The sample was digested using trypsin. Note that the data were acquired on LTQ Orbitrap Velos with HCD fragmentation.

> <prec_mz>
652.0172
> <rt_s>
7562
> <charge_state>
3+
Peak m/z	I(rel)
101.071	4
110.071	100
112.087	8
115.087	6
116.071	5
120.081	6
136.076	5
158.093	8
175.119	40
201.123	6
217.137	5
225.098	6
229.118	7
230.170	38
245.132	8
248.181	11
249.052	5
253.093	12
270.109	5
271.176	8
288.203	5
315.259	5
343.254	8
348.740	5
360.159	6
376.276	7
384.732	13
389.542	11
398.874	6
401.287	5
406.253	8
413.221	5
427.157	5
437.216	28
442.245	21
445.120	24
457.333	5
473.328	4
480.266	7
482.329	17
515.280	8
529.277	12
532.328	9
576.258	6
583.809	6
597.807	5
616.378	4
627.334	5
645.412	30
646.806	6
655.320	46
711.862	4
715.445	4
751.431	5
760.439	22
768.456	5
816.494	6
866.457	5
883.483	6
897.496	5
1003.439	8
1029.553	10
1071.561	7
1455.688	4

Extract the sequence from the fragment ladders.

The neutral mass calculated from the precursor m/z 652.0172 and charge 3+ is 1953.030 Da.

y series, C-terminal residue first, counted from water plus a proton (19.018):
y1 175.119: +156.101 = R
y2 288.203: +113.084 = L/I
y3 401.287: +113.084 = L/I
y4 532.328: +131.041 = M
y5 645.412: +113.084 = L/I
y6 760.439: +115.027 = D
y7 897.496: +137.057 = H
y9 1071.561: +174.065 = a gap consistent with S + S
y(n) 1455.688: +384.127 = a gap, left open
End of the y ladder to MH+: 498.35 = perhaps L/I + R, after taking off the terminal +229.16 (order unknown)

Starting from a proton (1.007), the b series reads from the N-terminus:
b1 343.254: +342.247 = L/I with the terminal +229.16
b(n) 768.456: +425.202 = a gap, left open
b(n) 883.483: +115.027 = D

The complement of y 1455.688 lies 156.10 from b 343.254: R
The complement of y 1455.688 lies 269.10 from b 768.456: a gap, left open

Reading, N- to C-terminus: (+229.16)-LR[269.10 Da]D[174.065 Da]HDLMLLR (unresolved stretches are given as masses). Each L may be isoleucine.

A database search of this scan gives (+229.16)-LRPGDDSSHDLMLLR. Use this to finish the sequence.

PGD accounts for the 269.10 gap (calc. 269.101).
SS accounts for the 174.065 gap (calc. 174.064).
Peptide mass: 1953.030 Da (calculated).

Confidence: 99%
Assignments: y_1 = 175.119; y_2 = 288.203; y_3 = 401.287; y_4 = 532.328; y_5 = 645.412; y_6 = 760.439; y_7 = 897.496; y_9 = 1071.561; y_13 = 1455.688; b_1 = 343.254; b_5 = 768.456; b_5++ = 384.732; b_6 = 883.483; b_6++ = 442.245; b_8++ = 529.277; b_9++ = 597.807; b_10++ = 655.320; b_11++ = 711.862; y_1-NH3 = 158.093; y_2-NH3 = 271.176; b_2-NH3 = 482.329; b_5-NH3 = 751.431; b_6-NH3 = 866.457; b_10-NH3++ = 646.806; a_1 = 315.259; internal DL-CO = 201.123; internal LM-CO = 217.137; internal SH = 225.098; internal DL = 229.118; internal LM = 245.132; internal HD = 253.093; internal PGD = 270.109; internal DLM = 360.159; internal DSSH = 427.157; Imm-H = 110.071; Imm-R-NH3 = 112.087; cleaved tag = 230.170